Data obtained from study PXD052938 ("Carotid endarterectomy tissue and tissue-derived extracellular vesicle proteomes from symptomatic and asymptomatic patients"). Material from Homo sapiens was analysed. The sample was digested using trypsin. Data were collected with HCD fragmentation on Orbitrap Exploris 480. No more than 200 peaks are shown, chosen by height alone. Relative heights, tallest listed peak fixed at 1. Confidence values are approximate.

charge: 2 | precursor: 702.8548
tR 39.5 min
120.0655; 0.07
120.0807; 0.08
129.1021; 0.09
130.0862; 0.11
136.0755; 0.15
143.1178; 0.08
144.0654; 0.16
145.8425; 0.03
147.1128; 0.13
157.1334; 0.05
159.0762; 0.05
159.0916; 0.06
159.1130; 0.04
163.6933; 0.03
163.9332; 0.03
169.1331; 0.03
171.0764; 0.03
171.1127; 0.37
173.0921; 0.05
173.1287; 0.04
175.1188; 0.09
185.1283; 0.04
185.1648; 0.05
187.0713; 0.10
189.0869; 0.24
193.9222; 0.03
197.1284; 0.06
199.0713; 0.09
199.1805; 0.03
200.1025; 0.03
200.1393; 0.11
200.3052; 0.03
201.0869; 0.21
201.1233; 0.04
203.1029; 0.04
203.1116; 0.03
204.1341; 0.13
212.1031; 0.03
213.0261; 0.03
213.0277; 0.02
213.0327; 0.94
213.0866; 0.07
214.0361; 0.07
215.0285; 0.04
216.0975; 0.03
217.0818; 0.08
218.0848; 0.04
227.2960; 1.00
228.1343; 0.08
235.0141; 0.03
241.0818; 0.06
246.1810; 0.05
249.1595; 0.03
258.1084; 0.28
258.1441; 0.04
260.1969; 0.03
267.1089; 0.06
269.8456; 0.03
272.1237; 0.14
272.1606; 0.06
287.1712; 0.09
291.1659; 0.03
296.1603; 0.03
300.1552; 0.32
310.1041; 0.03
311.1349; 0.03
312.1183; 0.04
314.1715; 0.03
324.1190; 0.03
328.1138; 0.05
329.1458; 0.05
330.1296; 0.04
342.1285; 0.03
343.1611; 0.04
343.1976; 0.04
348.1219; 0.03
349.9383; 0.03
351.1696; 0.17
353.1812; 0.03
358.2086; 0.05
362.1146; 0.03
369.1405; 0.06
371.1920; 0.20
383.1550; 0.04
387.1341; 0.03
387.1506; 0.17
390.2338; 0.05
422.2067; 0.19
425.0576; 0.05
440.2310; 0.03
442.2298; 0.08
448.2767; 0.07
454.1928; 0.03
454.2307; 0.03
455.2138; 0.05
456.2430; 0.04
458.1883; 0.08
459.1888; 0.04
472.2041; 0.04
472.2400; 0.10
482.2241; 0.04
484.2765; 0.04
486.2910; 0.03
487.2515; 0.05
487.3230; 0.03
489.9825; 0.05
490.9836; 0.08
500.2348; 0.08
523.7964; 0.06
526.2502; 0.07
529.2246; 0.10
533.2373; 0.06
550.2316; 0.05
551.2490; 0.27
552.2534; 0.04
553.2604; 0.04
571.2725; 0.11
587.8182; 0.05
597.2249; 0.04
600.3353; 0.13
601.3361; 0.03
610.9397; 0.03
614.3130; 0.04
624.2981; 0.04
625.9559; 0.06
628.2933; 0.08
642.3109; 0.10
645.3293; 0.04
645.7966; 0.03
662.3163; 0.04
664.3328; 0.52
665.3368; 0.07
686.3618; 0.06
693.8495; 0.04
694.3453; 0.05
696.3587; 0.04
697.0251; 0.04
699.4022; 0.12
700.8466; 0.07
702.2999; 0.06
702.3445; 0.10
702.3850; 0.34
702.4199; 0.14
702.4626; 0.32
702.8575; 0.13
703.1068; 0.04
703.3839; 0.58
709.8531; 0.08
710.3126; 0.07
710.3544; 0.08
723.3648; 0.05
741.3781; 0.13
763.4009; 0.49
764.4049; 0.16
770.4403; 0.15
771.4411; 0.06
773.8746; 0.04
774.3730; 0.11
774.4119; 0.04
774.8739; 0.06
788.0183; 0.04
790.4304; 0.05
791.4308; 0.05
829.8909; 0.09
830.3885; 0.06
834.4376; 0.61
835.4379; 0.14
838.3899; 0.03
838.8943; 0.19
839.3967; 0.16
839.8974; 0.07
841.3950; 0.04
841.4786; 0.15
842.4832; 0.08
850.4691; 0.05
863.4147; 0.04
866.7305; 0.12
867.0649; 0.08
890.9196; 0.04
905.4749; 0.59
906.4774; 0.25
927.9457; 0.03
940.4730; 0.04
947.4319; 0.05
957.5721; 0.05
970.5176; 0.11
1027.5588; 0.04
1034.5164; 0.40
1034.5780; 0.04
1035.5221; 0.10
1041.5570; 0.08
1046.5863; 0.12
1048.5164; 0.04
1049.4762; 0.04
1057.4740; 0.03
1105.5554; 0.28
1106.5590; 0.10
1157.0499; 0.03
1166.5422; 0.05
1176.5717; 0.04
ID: IGEAEAAVIEAM(+15.99)GK
Probability correct: 0.99
Mods: oxidation on M12
Monoisotopic mass: 1403.6966 Da
Mass error: -1.1 ppm
Intensity explained: 45%
Backbone bonds with an ion: 12 of 13
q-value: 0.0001
Taxon: Homo sapiens
Annotated peaks: 129.1021: y_1-H2O; 130.0862: y_1-NH3; 143.1178: a_2; 147.1128: y_1; 171.1127: b_2; 204.1341: y_2; 258.1084: GEA internal; 272.1237: AEA internal; 272.1606: a_3; 287.1712: y_3-CH4SO; 296.1603: IEA-H2O internal; 300.1552: b_3; 312.1183: EAE-H2O internal; 314.1715: IEA internal; 330.1296: EAE internal; 343.1611: AEAA internal; 343.1976: a_4; 348.1219: EAM(+15.99) internal; 351.1696: y_3; 353.1812: b_4-H2O; 358.2086: y_4-CH4SO; 371.1920: b_4; 387.1506: GEAE internal; 422.2067: y_4; 472.2400: a_5; 482.2241: b_5-H2O; 487.2515: y_5-CH4SO; 500.2348: b_5; 533.2373: y_5-H2O; 551.2490: y_5; 552.2534: y_5 isotope; 553.2604: b_6-H2O; 571.2725: b_6; 600.3353: y_6-CH4SO; 601.3361: y_6-CH4SO isotope; 614.3130: a_7; 624.2981: b_7-H2O; 642.3109: b_7; 664.3328: y_6; 665.3368: y_6 isotope; 693.8495: p-H2O(2+); 694.3453: p-NH3(2+); 699.4022: y_7-CH4SO; 702.8575: p(2+); 723.3648: b_8-H2O; 741.3781: b_8; 763.4009: y_7; 764.4049: y_7 isotope; 770.4403: y_8-CH4SO; 771.4411: y_8-CH4SO isotope; 834.4376: y_8; 835.4379: y_8 isotope; 841.4786: y_9-CH4SO; 842.4832: y_9-CH4SO isotope; 905.4749: y_9; 906.4774: y_9 isotope; 970.5176: y_10-CH4SO; 1034.5164: y_10; 1035.5221: y_10 isotope; 1041.5570: y_11-CH4SO; 1105.5554: y_11; 1106.5590: y_11 isotope